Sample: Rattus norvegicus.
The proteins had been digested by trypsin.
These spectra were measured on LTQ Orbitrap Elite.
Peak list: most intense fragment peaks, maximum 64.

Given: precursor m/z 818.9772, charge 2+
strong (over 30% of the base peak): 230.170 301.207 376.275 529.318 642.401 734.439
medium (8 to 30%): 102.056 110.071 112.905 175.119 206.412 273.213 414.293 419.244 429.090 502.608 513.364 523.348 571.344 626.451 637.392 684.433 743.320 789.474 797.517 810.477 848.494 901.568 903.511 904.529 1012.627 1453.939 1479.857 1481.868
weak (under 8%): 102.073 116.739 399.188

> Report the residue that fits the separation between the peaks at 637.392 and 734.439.
Gap: 97.047 | Match: proline (P) | Residue mass: 97.053

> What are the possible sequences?
[+229.1629]-AIDLFNPNFK[+229.1629] (confidence 99%)

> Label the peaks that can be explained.
376.275 (y1), 523.348 (y2), 637.392 (y3), 734.439 (y4), 848.494 (y5), 301.207 (b1), 414.293 (b2), 529.318 (b3), 642.401 (b4), 789.474 (b5), 903.511 (b6), 273.213 (a1), 810.477 (parent-NH3 2+), 230.170 (cleaved tag)